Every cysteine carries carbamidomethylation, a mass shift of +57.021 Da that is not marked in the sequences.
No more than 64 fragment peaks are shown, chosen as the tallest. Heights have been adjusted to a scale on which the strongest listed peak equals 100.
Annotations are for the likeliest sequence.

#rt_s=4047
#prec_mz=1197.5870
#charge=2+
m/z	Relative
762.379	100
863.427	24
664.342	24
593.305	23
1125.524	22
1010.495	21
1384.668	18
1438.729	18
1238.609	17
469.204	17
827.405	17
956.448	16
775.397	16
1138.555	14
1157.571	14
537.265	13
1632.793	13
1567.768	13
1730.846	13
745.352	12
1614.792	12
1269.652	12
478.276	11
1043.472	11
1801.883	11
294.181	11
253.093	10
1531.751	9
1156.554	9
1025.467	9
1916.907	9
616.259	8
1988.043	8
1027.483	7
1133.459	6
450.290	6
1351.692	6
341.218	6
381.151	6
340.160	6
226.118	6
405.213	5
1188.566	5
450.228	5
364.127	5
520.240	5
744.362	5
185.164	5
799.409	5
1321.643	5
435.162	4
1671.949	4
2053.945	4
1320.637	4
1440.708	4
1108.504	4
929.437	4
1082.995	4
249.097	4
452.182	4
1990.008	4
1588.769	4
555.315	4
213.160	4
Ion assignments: y2+ at 294.181; y4+ at 537.265; y6+ at 762.379; y7+ at 863.427; y8+ at 1010.495; y9+ at 1125.524; y10+ at 1238.609; y11+ at 1351.692; y12+ at 1438.729; y13+ at 1567.768; y14+ at 1730.846; y15+ at 1801.883; y16+ at 1916.907; y17+ at 2053.945; y17++ at 1027.483; b2+ at 213.160; b3+ at 341.218; b4+ at 478.276; b5+ at 593.305; b6+ at 664.342; b7+ at 827.405; b8+ at 956.448; b9+ at 1043.472; b10+ at 1156.554; b11+ at 1269.652; b12+ at 1384.668; b13+ at 1531.751; b14+ at 1632.793; y3-H2O+ at 405.213; y4-NH3+ at 520.240; y6-H2O+ at 744.362; y6-NH3+ at 745.352; y9-NH3+ at 1108.504; y18-NH3++ at 1082.995; b9-H2O+ at 1025.467; b10-H2O+ at 1138.555; b14-H2O+ at 1614.792; a2+ at 185.164; a7+ at 799.409; p-H2O++ at 1188.566; PQ internal at 226.118; HD internal at 253.093; PQN internal at 340.160; QHD internal at 381.151; PQNE internal at 469.204
Shortlist:
  VLQHDAYESLLDFTPQNEFK, 99%
PTMs: none; Elemental formula: C109H160N26O35; Theoretical neutral mass: 2393.1539 Da; Share of listed intensity explained: 84%; Bonds covered: 15 of 19; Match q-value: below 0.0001; Measured neutral mass: 2393.159 Da; Order not shown by the fragments: V1-L2, P15-Q16, N17-E18, F19-K20

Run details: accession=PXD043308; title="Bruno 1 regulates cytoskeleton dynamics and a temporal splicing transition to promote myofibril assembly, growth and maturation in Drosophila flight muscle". Organism(s): Drosophila melanogaster. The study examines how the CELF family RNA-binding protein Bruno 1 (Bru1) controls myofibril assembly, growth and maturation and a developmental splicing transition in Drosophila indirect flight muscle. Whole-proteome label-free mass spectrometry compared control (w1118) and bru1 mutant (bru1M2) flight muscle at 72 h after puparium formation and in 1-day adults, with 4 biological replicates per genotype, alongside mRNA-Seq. Sample conditions: material: flight muscle. For digestion, trypsin was used. Spectra were acquired by HCD fragmentation; the instrument was Q Exactive HF.